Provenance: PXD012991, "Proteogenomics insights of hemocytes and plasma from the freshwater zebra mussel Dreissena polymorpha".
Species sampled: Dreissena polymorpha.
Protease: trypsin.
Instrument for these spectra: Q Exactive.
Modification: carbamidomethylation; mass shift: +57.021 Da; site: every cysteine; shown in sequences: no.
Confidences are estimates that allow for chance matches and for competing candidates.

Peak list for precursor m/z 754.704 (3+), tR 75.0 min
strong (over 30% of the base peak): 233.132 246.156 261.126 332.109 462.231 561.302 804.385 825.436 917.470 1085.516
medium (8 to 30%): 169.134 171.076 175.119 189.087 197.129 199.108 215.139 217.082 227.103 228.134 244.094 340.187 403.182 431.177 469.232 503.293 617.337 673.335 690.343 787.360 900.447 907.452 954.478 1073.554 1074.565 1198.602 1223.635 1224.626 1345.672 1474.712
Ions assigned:
175.119: y1
246.156: y2
503.293: y5
617.337: y6
825.436: y8
954.478: y9
1085.516: y10
1198.602: y11
1345.672: y12
673.335: y12 2+
1474.712: y13
907.452: y16 2+
261.126: b2
469.232: y9-NH3 2+
197.129: b2-CH4SO
233.132: a2
171.076: int(TS-H2O)
189.087: int(TS)
199.108: int(PE-CO)
215.139: int(LT)
227.103: int(PE)
340.187: int(PEL)
Top hit: M(ox)LTSPELEFIMEAHNGISAR
Probability: 0.99
Chemical formula: C97H156N26O32S2
Share of listed intensity explained: 61%
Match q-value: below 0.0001
Protein match: phosphoenolpyruvate mutase (DPMN_014775, A0A9D4N7Y8)
Residues whose order the peaks leave open: M1-L2, T3-S4, P5-L7, A13-H14, G16-S18